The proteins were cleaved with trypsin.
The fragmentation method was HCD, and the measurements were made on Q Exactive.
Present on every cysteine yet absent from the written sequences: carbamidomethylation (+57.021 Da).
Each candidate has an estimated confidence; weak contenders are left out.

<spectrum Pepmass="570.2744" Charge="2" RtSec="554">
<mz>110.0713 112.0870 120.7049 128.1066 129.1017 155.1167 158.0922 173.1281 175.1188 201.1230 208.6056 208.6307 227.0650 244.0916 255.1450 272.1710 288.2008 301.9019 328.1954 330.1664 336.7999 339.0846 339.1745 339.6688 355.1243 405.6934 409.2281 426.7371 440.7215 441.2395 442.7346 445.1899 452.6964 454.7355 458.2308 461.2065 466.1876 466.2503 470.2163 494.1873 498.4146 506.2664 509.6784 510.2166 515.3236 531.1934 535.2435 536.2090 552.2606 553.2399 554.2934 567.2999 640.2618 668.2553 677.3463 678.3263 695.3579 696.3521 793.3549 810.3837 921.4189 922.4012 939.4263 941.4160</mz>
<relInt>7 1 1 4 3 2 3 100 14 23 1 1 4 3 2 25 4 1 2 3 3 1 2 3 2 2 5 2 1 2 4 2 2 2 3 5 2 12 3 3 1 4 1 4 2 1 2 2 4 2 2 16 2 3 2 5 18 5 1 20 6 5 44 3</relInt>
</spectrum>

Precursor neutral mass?
Taking the proton mass 1.00728 off the m/z and then multiplying by 2 gives 1138.534 Da.

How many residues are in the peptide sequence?
The peptide has 10 residues.

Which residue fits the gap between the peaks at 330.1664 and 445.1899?
The match is aspartate (D): gap 115.0235, residue mass 115.0269.

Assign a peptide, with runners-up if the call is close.
1. TVEDQTGHPR (confidence 99%)

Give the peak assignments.
110.0713: H immonium | 112.0870: R-NH3 immonium | 158.0922: y1-NH3 | 173.1281: a2 | 175.1188: y1 | 201.1230: b2 | 244.0916: internal-DQ | 255.1450: y2-NH3 | 272.1710: y2 | 330.1664: b3 | 339.1745: y6-H2O^2 | 339.6688: y6-NH3^2 | 405.6934: y7^2 | 409.2281: y3 | 445.1899: b4 | 461.2065: y8-H2O^2 | 466.2503: y4 | 470.2163: y8^2 | 567.2999: y5 | 677.3463: y6-H2O | 678.3263: y6-NH3 | 695.3579: y6 | 793.3549: y7-NH3 | 810.3837: y7 | 921.4189: y8-H2O | 922.4012: y8-NH3 | 939.4263: y8